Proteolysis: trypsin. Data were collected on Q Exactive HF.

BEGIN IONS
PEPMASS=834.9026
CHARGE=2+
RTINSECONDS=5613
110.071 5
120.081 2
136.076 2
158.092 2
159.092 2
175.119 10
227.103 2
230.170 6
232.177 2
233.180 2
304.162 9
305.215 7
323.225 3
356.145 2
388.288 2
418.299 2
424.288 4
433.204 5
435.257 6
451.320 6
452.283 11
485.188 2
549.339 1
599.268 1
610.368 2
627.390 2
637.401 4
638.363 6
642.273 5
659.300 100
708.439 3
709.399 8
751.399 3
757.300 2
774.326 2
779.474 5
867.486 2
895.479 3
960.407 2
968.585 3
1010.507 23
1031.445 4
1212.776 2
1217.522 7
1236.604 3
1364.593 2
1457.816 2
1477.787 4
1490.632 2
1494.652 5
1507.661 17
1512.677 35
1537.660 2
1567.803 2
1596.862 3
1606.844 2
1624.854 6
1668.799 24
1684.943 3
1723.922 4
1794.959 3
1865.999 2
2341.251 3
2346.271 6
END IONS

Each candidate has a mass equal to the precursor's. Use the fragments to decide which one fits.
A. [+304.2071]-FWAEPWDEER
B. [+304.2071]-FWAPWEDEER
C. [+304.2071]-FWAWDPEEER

It is C, [+304.2071]-FWAWDPEEER.

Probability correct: 99%
Assigned peaks: 120.081 -> imm(F); 158.092 -> y_1-NH3+; 159.092 -> imm(W); 175.119 -> y_1+; 227.103 -> internal PE; 304.162 -> y_2+; 305.215 -> whole tag; 356.145 -> internal PEE; 424.288 -> a_1+; 433.204 -> y_3+; 452.283 -> b_1+; 485.188 -> internal PEEE; 610.368 -> a_2+; 638.363 -> b_2+; 642.273 -> y_5-NH3+; 659.300 -> y_5+; 709.399 -> b_3+; 757.300 -> y_6-NH3+; 774.326 -> y_6+; 867.486 -> a_4+; 895.479 -> b_4+; 960.407 -> y_7+; 1010.507 -> b_5+; 1031.445 -> y_8+; 1217.522 -> y_9+; 1236.604 -> b_7+; 1668.799 -> prec+